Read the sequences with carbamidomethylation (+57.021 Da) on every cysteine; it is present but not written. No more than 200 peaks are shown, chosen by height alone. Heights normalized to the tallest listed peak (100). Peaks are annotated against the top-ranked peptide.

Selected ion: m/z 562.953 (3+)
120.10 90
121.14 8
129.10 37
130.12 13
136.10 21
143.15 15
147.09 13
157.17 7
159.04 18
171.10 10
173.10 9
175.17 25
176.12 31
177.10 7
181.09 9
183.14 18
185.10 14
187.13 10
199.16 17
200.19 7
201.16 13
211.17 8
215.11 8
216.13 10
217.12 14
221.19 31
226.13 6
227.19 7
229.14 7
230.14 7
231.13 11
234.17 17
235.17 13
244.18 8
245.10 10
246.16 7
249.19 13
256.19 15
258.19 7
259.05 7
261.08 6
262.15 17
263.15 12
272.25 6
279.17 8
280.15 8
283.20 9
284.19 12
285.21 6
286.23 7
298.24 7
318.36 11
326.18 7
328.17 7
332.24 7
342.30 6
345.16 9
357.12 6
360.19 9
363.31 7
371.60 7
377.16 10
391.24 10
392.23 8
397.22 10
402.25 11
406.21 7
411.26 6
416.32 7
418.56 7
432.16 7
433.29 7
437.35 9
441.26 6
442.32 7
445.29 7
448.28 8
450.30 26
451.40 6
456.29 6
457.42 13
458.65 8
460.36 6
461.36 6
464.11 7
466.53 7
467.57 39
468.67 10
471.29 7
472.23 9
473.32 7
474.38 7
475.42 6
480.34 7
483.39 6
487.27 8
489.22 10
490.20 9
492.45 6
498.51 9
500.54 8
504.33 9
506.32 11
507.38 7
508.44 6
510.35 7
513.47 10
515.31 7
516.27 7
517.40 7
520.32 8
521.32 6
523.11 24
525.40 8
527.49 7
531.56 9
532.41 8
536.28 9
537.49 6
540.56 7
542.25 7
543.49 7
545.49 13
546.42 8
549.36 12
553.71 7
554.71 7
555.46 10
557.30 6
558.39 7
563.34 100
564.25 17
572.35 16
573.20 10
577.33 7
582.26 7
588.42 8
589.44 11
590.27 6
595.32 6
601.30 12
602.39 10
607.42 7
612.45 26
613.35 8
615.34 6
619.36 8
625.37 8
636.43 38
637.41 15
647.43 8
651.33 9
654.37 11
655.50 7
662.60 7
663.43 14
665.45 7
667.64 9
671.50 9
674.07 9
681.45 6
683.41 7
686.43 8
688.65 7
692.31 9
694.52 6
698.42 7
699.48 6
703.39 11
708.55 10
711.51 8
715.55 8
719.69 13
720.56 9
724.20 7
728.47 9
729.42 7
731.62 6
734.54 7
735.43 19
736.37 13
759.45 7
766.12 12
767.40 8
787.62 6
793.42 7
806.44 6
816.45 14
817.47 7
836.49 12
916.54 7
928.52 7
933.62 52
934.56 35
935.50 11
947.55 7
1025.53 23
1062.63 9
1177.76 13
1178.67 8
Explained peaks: y1+ (175.17) | y3+ (450.30) | y4+ (549.36) | y5+ (636.43) | y6+ (735.43) | y7+ (836.49) | y8+ (933.62) | y8++ (467.57) | y9+ (1062.63) | y10++ (589.44) | b2+ (249.19) | b4+ (510.35) | b5+ (625.37) | y1-H2O+ (157.17) | y2-NH3+ (286.23) | b2-H2O+ (231.13) | b3-H2O+ (345.16) | a2+ (221.19) | b11++ or y5-NH3+ (619.36) | immonium F (120.10) | y3+ 13C (451.40) | y5+ 13C (637.41) | y8+ 13C (934.56)
Candidate sequences: {"FTNFDEPTVSVFKR": "99%"}
Molecular formula: C78H115N19O23 | Theoretical neutral mass: 1685.8413 Da | Bond coverage: 10 of 13 | Precursor neutral mass: 1685.837 Da | Order not shown by the fragments: F1-T2, N3-F4, F12-K13

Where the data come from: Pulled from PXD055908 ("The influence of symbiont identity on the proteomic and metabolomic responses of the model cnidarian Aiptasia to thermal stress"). The specimen is from Exaiptasia diaphana. Experimental condition: material: host tissue fraction (symbionts removed). Proteolytic enzyme: trypsin. Mass spectrometer Orbitrap Fusion Lumos, fragmentation HCD. Fragment tolerance: 0.5 m/z.